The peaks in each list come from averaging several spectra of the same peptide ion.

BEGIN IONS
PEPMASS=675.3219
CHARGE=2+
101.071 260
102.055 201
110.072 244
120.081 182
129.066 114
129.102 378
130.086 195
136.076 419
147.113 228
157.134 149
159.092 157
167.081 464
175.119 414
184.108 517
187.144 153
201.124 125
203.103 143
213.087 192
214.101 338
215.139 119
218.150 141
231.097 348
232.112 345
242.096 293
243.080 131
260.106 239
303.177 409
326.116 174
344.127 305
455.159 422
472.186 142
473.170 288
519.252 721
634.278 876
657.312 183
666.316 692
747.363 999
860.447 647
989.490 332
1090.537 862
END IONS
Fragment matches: {"a1": 101.071, "Imm-E": 102.055, "y1": 175.119, "TE-CO internal": 203.103, "TE-H2O internal": 213.087, "TE internal": 231.097, "a2": 232.112, "b2-H2O": 242.096, "b2-NH3": 243.080, "b2": 260.106, "y2": 303.177, "b3-NH3": 344.127, "b4-H2O": 472.186, "b4-NH3": 473.170, "y4": 519.252, "y5": 634.278, "precursor-H2O++": 666.316, "y6": 747.363, "y7": 860.447, "y8": 989.490, "y9": 1090.537}
Best match: QMTELLDSEQR (0.99)
PTMs: none
Cleavages seen: 8 of 10
Protein match: Sensor histidine kinase CpxA (cpxA, P0AE82)
Protein positions: 34-44
Order not fixed by the main ion series: Q1-M2, S8-E9

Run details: The sample material stems from Escherichia coli. Fragment ions were generated by HCD.